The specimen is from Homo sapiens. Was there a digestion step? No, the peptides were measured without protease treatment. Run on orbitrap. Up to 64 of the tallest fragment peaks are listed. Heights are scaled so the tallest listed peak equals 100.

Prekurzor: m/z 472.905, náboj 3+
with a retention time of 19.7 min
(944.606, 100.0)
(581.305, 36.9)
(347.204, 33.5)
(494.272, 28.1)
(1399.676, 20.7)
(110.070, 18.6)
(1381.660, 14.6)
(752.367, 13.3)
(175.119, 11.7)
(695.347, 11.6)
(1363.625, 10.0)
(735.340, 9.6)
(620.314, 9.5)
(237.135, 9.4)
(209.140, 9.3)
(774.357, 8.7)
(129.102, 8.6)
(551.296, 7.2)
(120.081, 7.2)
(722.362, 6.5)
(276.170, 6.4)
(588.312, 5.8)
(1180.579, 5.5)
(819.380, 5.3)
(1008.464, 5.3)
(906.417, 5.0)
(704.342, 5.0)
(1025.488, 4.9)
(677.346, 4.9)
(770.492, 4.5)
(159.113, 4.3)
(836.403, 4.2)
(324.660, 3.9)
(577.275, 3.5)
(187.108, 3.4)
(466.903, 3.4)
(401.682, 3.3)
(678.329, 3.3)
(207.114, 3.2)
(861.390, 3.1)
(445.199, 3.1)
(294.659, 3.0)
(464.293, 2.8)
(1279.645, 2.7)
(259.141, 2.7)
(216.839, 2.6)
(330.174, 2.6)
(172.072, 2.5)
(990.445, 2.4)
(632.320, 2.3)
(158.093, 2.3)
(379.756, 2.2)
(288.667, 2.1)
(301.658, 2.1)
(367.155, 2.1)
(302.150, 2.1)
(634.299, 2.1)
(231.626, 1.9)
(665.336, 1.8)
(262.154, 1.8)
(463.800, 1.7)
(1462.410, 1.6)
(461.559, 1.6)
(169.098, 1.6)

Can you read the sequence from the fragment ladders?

The precursor sits at m/z 472.905 with charge 3+, so the neutral mass is 1415.693 Da.

y ladder, read from the C-terminal end, beginning with water plus a proton (19.018):
y1 175.119: +156.101 = R
y2 276.170: +101.051 = T
y3 347.204: +71.034 = A
y4 494.272: +147.068 = F
y5 581.305: +87.033 = S
y6 695.347: +114.042 = N
y7 752.367: +57.020 = G
y? 1180.579: +428.212 = a gap that this step does not resolve
y? 1279.645: +99.066 = V
What is left from the last y ion to MH+: 137.06 = H

b ladder as read from the N-terminus, with a proton (1.007) as the base:
b2 237.135: +236.128 = maybe H + V; order not shown
b? 551.296: +314.161 = maybe K + W; order not shown
b? 665.336: +114.040 = N
b? 722.362: +57.026 = G
b? 836.403: +114.041 = N

Sequence with mass gaps: HV[gap 314.161]NGNSFATR.

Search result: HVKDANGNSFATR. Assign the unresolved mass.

314.161: KDA, 314.159 by calculation
The whole peptide comes to 1415.691 Da, against 1415.693 measured.

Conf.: 99%
Peak assignments:
* 175.119 = y1
* 276.170 = y2
* 347.204 = y3
* 494.272 = y4
* 581.305 = y5
* 695.347 = y6
* 752.367 = y7
* 1180.579 = y11
* 1279.645 = y12
* 237.135 = b2
* 551.296 = b5
* 665.336 = b6
* 722.362 = b7
* 836.403 = b8
* 158.093 = y1-17
* 259.141 = y2-17
* 330.174 = y3-17
* 677.346 = y6-18
* 678.329 = y6-17
* 735.340 = y7-17
* 231.626 = b4-18^2
* 324.660 = b6-17^2
* 704.342 = b7-18
* 819.380 = b8-17
* 906.417 = b9-17
* 209.140 = a2
* 466.903 = precursor-18^3
* 172.072 = internal NG
* 110.070 = imm(H)
* 120.081 = imm(F)